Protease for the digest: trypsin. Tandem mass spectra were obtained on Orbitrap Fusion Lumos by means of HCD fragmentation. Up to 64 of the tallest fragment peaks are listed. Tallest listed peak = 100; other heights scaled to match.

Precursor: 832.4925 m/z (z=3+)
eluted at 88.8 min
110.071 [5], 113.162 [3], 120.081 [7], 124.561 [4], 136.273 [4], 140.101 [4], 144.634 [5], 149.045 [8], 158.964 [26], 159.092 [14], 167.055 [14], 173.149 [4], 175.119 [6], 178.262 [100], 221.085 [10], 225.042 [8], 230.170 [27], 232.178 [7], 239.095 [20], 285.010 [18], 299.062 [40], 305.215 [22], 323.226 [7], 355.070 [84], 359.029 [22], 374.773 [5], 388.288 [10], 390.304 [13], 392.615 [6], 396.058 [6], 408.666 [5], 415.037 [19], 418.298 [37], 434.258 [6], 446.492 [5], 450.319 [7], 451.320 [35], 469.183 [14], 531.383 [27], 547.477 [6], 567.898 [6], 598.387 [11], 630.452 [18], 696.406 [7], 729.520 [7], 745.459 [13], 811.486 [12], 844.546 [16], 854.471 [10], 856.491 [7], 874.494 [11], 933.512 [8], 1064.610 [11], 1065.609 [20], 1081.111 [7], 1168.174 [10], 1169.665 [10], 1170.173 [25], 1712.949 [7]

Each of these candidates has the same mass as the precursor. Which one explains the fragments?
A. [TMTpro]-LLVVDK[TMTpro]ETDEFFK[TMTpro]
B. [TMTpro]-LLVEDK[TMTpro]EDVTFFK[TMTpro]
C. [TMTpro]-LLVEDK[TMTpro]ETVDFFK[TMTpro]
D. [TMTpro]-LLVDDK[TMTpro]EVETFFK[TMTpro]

Choose A, [TMTpro]-LLVVDK[TMTpro]ETDEFFK[TMTpro]. Matched b and y ions: 11 for A, 8 for B, 8 for C and 7 for D.

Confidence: 99%
Peak labels: [(451.32, "y1"), (598.39, "y2"), (745.46, "y3"), (874.49, "y4"), (933.51, "y10++"), (418.30, "b1"), (531.38, "b2"), (630.45, "b3"), (729.52, "b4"), (844.55, "b5"), (811.49, "b9++"), (856.49, "y4-H2O"), (390.30, "a1"), (120.08, "immonium F"), (305.22, "cleaved tag")]